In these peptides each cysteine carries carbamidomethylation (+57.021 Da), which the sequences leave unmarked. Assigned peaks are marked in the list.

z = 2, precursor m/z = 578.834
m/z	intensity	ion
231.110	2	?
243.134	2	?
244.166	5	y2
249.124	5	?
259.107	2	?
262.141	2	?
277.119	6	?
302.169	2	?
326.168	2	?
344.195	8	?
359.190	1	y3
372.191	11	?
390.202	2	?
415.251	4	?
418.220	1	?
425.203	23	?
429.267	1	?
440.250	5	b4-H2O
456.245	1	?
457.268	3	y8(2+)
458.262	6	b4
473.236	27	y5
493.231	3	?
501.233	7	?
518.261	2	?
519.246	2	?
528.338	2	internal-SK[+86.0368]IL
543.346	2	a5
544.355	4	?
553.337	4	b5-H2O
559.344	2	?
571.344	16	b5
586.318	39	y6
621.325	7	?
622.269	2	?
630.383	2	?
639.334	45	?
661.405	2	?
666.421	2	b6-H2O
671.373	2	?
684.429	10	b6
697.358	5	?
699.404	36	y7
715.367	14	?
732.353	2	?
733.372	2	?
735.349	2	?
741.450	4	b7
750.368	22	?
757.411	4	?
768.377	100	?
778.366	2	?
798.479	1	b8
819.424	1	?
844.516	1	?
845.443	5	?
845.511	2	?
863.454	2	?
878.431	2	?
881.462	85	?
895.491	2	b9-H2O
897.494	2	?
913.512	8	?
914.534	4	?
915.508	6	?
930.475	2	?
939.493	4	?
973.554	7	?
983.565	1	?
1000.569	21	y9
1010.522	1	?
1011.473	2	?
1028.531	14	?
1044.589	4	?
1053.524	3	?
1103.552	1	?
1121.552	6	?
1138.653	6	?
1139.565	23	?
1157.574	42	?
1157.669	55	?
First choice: GVSK[+86.0368]ILGGDPK
Estimated probability: 90%
Molecular formula: C51H89N13O17
Matched intensity: 24%
Bonds covered: 8 of 10
Source protein: WD repeat-containing protein 1 (Wdr1, O88342)
Position in protein: 18-28
Order not fixed by the main ion series: G1-V2, P10-K11

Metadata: Derived from Mus musculus. Sample details: material: kidney. The proteins underwent trypsin digestion. These spectra were measured on timsTOF Pro. The peak lists were processed by MaxQuant, which moves fragments of known charge to their 1+ m/z.